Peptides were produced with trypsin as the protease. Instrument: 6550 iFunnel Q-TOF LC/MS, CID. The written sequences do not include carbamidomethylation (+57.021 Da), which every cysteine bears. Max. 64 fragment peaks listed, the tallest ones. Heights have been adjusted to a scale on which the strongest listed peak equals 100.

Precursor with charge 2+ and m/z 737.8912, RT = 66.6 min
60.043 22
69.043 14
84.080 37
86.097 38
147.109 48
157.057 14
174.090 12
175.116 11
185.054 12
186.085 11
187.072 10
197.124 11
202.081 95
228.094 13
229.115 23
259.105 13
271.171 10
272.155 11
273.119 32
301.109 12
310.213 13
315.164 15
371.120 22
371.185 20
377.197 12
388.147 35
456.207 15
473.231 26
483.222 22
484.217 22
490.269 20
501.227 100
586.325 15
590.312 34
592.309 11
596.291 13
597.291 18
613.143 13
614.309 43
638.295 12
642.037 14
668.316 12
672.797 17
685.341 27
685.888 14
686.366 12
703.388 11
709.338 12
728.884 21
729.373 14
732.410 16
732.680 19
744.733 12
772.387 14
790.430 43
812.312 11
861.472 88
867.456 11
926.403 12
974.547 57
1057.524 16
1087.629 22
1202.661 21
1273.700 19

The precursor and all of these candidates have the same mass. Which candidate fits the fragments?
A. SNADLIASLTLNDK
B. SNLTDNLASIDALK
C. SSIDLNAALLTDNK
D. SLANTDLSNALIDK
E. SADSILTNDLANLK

Choice A, SNADLIASLTLNDK. For the b and y ions, the match counts are 15 for A, 3 for B, 3 for C, 1 for D and 0 for E.

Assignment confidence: high, 99%
Fragment assignments: b5 at 501.227, b2 at 202.081, y8 at 861.472, y9 at 974.547, y7 at 790.430, b6 at 614.309, L/I immonium at 86.097, K-NH3 immonium at 84.080, b4 at 388.147, y5 at 590.312, b3 at 273.119, b7 at 685.341, a5 at 473.231, internal DL at 229.115, b5-H2O at 483.222, y10 at 1087.629, b4-NH3 at 371.120, a1 at 60.043, precursor-H2O++ at 728.884, y11 at 1202.661, y12 at 1273.700, b6-NH3 at 597.291, precursor-NH3++ at 729.373, b8 at 772.387, a2 at 174.090, b7-NH3 at 668.316, y6-NH3 at 686.366, b2-NH3 at 185.054, internal NA at 186.085, b9-H2O at 867.456, y6 at 703.388, internal AD at 187.072